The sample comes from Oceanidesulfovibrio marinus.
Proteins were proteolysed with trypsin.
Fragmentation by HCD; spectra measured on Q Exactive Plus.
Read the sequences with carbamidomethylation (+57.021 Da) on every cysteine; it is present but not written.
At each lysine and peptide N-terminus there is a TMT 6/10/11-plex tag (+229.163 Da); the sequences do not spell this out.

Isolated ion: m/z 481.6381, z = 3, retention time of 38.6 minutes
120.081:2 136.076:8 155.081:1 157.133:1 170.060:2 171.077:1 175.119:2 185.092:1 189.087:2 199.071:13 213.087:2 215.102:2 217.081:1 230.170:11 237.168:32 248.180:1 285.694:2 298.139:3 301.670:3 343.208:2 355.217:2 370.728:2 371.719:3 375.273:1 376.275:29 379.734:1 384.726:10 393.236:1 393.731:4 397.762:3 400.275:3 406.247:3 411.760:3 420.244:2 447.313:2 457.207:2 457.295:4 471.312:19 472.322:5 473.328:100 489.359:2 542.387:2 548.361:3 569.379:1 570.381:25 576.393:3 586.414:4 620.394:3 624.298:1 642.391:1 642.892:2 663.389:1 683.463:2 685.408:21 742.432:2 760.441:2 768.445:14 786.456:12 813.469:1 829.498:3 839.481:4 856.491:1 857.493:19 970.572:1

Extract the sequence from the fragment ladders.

The precursor's neutral mass is 1441.892 Da, given m/z 481.6381 and charge 3+.

Reading the y ions from the C-terminus, with water plus a proton (19.018) as the start:
y1 376.275: +357.257 = K(+229.16)
y2 473.328: +97.053 = P
y3 586.414: +113.086 = L/I
From the final y ion to the whole peptide (MH+): 856.49 = a gap that this step does not resolve

Stepping through the b ions from the N-terminus, beginning from a proton (1.007):
b2 400.275: +399.268 = a gap that may be A + V, or G + L/I, after taking off the terminal +229.16 (this step gives no order)
b3 471.312: +71.037 = A
b4 570.381: +99.069 = V
b5 685.408: +115.027 = D
b6 786.456: +101.048 = T
b7 857.493: +71.037 = A
b8 970.572: +113.079 = L/I
From the final b ion to the whole peptide (MH+ minus water): 454.32 = a gap that may be K(+229.16) + P (this step gives no order)

Reading, N- to C-terminus: [399.268 Da]AVDTALPK (unresolved stretches are given as masses). Mass does not tell L from I, so L stands for either.

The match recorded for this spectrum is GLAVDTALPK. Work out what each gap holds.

399.268 = [TMT6plex]-GL (calculated 399.268)
The peptide's calculated mass is 1441.891 Da.

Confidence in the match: 0.99
Annotation: {"y1": 376.275, "y2": 473.328, "y2++": 237.168, "y3": 586.414, "b2": 400.275, "b3": 471.312, "b4": 570.381, "b5": 685.408, "b6": 786.456, "b7": 857.493, "b8": 970.572, "y6-NH3": 856.491, "b6-H2O": 768.445, "b7-H2O": 839.481, "a4": 542.387, "a7": 829.498, "internal DT-CO": 189.087, "internal DT-H2O": 199.071, "internal VD": 215.102, "internal DT": 217.081, "intact tag": 230.170}